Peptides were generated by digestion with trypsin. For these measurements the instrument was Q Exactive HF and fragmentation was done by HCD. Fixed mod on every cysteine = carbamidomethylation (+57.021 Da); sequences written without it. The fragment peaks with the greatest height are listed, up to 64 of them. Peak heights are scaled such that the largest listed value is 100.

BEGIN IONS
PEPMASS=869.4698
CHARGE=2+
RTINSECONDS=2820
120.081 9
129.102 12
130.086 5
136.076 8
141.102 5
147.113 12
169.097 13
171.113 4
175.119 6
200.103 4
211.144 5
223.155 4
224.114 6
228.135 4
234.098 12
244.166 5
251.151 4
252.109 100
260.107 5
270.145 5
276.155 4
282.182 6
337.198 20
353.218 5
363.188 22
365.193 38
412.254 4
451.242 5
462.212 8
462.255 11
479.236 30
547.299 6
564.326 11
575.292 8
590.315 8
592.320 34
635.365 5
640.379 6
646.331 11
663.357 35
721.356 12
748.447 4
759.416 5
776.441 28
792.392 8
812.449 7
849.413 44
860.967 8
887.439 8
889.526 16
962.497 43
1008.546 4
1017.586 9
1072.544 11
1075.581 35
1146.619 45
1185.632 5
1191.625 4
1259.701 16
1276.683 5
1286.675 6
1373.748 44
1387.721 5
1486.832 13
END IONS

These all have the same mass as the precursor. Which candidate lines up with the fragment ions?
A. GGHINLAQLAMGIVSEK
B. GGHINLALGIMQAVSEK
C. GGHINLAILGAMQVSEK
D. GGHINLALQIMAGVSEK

The answer is C. Matched b and y ions by option: 16 for A, 19 for B, 24 for C and 21 for D.

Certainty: 0.99
Identified fragments:
m/z 129.102: y1-H2O
m/z 130.086: y1-NH3
m/z 147.113: y1
m/z 171.113: int LG
m/z 223.155: int HI-CO
m/z 224.114: a3
m/z 228.135: int IN
m/z 234.098: b3-H2O
m/z 251.151: int HI
m/z 252.109: b3
m/z 260.107: int MQ
m/z 276.155: y2
m/z 337.198: a4
m/z 363.188: y3
m/z 365.193: b4
m/z 412.254: int INLA
m/z 451.242: a5
m/z 462.212: b5-NH3
m/z 462.255: y4
m/z 479.236: b5
m/z 564.326: a6
m/z 575.292: b6-NH3
m/z 590.315: y5
m/z 592.320: b6
m/z 635.365: a7
m/z 646.331: b7-NH3
m/z 663.357: b7
m/z 721.356: y6
m/z 748.447: a8
m/z 759.416: b8-NH3
m/z 776.441: b8
m/z 792.392: y7
m/z 812.449: y15++
m/z 849.413: y8
m/z 889.526: b9
m/z 962.497: y9
m/z 1017.586: b11
m/z 1075.581: y10
m/z 1146.619: y11
m/z 1259.701: y12
m/z 1276.683: b13
m/z 1373.748: y13
m/z 1486.832: y14